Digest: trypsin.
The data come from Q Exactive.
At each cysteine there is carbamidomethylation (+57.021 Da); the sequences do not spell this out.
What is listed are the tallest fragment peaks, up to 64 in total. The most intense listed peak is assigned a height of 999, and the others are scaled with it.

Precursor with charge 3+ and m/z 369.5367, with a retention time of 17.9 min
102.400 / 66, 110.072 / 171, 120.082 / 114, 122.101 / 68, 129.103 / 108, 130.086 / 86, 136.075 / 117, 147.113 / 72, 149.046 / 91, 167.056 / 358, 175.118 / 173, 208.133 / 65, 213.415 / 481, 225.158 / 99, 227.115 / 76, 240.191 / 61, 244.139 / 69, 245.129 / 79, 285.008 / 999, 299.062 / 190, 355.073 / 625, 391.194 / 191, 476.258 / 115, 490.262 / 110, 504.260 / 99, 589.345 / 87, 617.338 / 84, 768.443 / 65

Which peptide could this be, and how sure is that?
* SRPYLVSER (prob. 99%)

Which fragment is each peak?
{"immonium Y": 136.075, "y1": 175.118, "b2-NH3": 227.115, "b2": 244.139, "y3": 391.194, "a4": 476.258, "y4": 490.262, "b4": 504.260, "a5": 589.345, "b5": 617.338}

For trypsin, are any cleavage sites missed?
No.